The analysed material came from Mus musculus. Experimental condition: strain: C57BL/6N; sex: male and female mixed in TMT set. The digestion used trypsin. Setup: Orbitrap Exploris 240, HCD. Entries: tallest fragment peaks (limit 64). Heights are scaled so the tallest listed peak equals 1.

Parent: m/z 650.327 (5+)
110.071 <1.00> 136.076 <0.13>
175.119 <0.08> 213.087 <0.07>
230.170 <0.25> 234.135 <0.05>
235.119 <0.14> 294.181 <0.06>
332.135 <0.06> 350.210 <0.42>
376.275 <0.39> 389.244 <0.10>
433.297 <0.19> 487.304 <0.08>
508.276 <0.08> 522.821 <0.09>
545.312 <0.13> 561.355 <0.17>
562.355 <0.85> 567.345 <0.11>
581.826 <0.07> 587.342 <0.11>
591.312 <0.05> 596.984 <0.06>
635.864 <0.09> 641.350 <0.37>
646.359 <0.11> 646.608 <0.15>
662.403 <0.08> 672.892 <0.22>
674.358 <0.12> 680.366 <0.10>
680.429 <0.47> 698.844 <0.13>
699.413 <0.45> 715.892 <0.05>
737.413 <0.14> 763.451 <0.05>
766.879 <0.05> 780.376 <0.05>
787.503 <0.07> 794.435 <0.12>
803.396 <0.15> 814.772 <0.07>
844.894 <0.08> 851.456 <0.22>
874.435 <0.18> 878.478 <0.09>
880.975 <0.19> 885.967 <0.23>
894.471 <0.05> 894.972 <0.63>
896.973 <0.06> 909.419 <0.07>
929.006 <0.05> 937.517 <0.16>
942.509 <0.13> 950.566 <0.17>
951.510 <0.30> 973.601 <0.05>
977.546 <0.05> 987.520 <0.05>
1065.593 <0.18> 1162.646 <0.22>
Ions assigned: 175.119: y1 +R | 973.601: y6 | 487.304: y6(2+) | 522.821: y7(2+) +A | 587.342: y8(2+) +E | 715.892: y10(2+) +EQ | 698.844: b9(2+) | 780.376: b10(2+) +Y | 844.894: b11(2+) +E | 909.419: b12(2+) +E | 110.071: imm. H | 136.076: imm. Y | 230.170: whole tag
Possible peptides:
* [TMT6plex]-HDC[Carbamidomethyl]DLLREQYEEEQEAK[TMT6plex]AELQR [0.90]
PTMs: a TMT 6/10/11-plex tag on the N-terminus, carbamidomethylation on C3 and a TMT 6/10/11-plex tag on K17 | Formula: C131[13C]8H221N37[15N]2O48S | Monoisotopic mass: 3246.5981 Da | Matched intensity: 20% | Bonds covered: 8 of 21 | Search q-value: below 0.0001 | Measured neutral mass: 3246.599 Da | Order not shown by the fragments: H1-Q9, E13-Q14, K17-Q21
Probable co-eluting peptide: [TMT6plex]-SLDEEAIK[TMT6plex]ENNSIHWK[TMT6plex] [z=4] - 376.275: y1 | 545.312: b3 | 562.355: y2 | 674.358: b4 | 699.413: y3 | 803.396: b5 | 874.435: b6 | 987.520: b7